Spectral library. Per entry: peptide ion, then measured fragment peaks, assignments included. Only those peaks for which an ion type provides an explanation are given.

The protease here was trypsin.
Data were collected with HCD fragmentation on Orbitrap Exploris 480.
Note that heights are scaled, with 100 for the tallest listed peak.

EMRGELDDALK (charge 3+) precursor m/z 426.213
Peak: 102.056, Intensity: 16 "a1"
Peak: 129.103, Intensity: 29 "y1-H2O"
Peak: 130.087, Intensity: 19 "y1-NH3"
Peak: 147.114, Intensity: 30 "y1"
Peak: 187.073, Intensity: 6 "internal GE"
Peak: 231.064, Intensity: 6 "internal DD"
Peak: 260.199, Intensity: 16 "y2"
Peak: 302.101, Intensity: 20 "internal DDA"
Peak: 331.236, Intensity: 18 "y3"
Peak: 399.184, Intensity: 5 "b3-H2O"
Peak: 446.264, Intensity: 25 "y4"
Peak: 456.205, Intensity: 32 "b4-H2O"
Peak: 474.213, Intensity: 6 "b4"
Peak: 557.253, Intensity: 24 "b10-NH3++"
Peak: 561.289, Intensity: 59 "y5"
Peak: 574.295, Intensity: 6 "y10++"
Peak: 585.249, Intensity: 100 "b5-H2O"
Peak: 603.257, Intensity: 14 "b5"
Peak: 674.378, Intensity: 11 "y6"
Peak: 698.330, Intensity: 14 "b6-H2O"
Confidence: very strong

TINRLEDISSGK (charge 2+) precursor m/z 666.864
Peak: 101.108, Intensity: 2 "K immonium"
Peak: 129.103, Intensity: 31 "y1-H2O"
Peak: 130.087, Intensity: 11 "y1-NH3"
Peak: 147.114, Intensity: 24 "y1"
Peak: 186.125, Intensity: 10 "y2-H2O"
Peak: 187.145, Intensity: 20 "a2"
Peak: 204.135, Intensity: 35 "y2"
Peak: 215.140, Intensity: 8 "b2"
Peak: 273.158, Intensity: 4 "y3-H2O"
Peak: 291.168, Intensity: 35 "y3"
Peak: 316.153, Intensity: 2 "internal DIS"
Peak: 360.190, Intensity: 4 "y4-H2O"
Peak: 378.200, Intensity: 33 "y4"
Peak: 421.725, Intensity: 5 "b7++"
Peak: 473.277, Intensity: 2 "y5-H2O"
Peak: 485.286, Intensity: 5 "b4"
Peak: 491.285, Intensity: 42 "y5"
Peak: 512.778, Intensity: 3 "b9-H2O++"
Peak: 521.783, Intensity: 4 "b9++"
Peak: 559.794, Intensity: 4 "y10++"
Peak: 598.374, Intensity: 3 "b5"
Peak: 606.316, Intensity: 10 "y6"
Peak: 657.861, Intensity: 27 "parent-H2O++"
Peak: 727.418, Intensity: 14 "b6"
Peak: 735.357, Intensity: 4 "y7"
Peak: 842.442, Intensity: 100 "b7"
Peak: 848.439, Intensity: 5 "y8"
Peak: 955.527, Intensity: 29 "b8"
Peak: 1014.563, Intensity: 5 "a9"
Peak: 1024.544, Intensity: 6 "b9-H2O"
Peak: 1042.560, Intensity: 28 "b9"
Peak: 1111.583, Intensity: 6 "b10-H2O"
Peak: 1118.582, Intensity: 7 "y10"
Peak: 1129.591, Intensity: 22 "b10"
Peak: 1158.618, Intensity: 3 "a11"
Peak: 1159.623, Intensity: 3 "a11 M+1"
Peak: 1186.611, Intensity: 22 "b11"
Confidence: very strong